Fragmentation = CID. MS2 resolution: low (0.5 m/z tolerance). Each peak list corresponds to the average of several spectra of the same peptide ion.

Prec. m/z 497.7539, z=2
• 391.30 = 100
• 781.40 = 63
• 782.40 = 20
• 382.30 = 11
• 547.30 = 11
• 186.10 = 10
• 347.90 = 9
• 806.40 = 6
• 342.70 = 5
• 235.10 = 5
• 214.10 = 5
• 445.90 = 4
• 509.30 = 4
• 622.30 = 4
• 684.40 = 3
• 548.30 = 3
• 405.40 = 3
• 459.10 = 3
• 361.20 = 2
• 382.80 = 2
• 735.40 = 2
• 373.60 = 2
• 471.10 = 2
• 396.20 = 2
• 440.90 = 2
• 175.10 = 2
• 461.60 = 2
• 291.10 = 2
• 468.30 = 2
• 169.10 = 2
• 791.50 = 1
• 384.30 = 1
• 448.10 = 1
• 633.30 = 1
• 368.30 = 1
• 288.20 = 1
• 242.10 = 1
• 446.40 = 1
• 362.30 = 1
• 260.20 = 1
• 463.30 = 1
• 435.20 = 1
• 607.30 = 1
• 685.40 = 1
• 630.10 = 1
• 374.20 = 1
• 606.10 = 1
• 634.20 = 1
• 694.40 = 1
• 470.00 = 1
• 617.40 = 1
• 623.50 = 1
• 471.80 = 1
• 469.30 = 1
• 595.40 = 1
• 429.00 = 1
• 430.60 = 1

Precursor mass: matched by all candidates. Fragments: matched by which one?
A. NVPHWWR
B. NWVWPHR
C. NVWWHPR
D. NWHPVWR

Option A. b and y ion matches: 11 for A, 5 for B, 7 for C and 6 for D.

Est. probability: 99%
Annotation:
  361.20 y2
  547.30 y3
  684.40 y4
  342.70 y4²⁺
  781.40 y5
  391.30 y5²⁺
  214.10 b2
  186.10 a2
  548.30 y3 isotope
  685.40 y4 isotope
  782.40 y5 isotope